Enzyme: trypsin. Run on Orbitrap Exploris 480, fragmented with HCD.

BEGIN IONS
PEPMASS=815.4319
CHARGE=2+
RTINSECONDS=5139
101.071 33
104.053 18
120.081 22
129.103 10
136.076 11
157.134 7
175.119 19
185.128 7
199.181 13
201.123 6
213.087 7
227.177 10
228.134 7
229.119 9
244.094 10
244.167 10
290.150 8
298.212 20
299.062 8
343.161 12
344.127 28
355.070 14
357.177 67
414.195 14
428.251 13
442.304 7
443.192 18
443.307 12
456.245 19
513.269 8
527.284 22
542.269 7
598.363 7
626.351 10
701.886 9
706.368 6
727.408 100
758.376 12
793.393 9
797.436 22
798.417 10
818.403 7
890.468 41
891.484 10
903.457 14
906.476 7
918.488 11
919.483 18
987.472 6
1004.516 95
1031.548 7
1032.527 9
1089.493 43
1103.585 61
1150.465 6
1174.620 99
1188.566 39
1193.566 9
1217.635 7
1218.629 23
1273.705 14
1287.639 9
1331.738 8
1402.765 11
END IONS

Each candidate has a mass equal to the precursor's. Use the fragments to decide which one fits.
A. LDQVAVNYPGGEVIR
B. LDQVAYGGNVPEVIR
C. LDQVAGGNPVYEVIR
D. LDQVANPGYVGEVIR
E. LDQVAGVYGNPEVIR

A - LDQVAVNYPGGEVIR.

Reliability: 0.99
Identified fragments:
| m/z | ion |
|---|---|
| 101.071 | Imm-Q |
| 136.076 | Imm-Y |
| 175.119 | y1+ |
| 201.123 | a2+ |
| 228.134 | int QV |
| 229.119 | b2+ |
| 244.094 | int DQ |
| 343.161 | int DQV |
| 357.177 | b3+ |
| 414.195 | int DQVA |
| 428.251 | a4+ |
| 456.245 | b4+ |
| 527.284 | b5+ |
| 626.351 | b6+ |
| 727.408 | y7+ |
| 890.468 | y8+ |
| 903.457 | b8+ |
| 1004.516 | y9+ |
| 1103.585 | y10+ |
| 1174.620 | y11+ |